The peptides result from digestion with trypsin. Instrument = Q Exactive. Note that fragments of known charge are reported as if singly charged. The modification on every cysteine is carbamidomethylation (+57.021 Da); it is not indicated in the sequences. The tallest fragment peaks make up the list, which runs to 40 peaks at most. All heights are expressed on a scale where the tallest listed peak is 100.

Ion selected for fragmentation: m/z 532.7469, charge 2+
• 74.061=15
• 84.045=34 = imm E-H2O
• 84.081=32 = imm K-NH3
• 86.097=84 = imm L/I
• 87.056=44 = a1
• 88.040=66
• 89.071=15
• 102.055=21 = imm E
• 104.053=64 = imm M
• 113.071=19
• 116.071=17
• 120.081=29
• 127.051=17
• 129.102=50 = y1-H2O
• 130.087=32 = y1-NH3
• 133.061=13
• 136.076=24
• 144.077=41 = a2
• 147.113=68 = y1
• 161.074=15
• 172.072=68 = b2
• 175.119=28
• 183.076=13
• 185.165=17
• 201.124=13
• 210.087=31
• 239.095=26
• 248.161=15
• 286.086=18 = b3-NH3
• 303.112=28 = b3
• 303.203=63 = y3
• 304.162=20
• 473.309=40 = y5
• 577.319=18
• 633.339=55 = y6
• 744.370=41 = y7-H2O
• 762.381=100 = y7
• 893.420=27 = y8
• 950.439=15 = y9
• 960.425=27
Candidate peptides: {"NGMECGIGVK": "very high, 99%"}
Elemental formula: C42H73N13O15S2
Theoretical neutral mass: 1063.4791 Da
Error: +0.2 ppm
Bond coverage: 7 of 9
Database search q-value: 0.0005
Neutral mass: 1063.479 Da
Order not fixed by the main ion series: G6-I7, G8-V9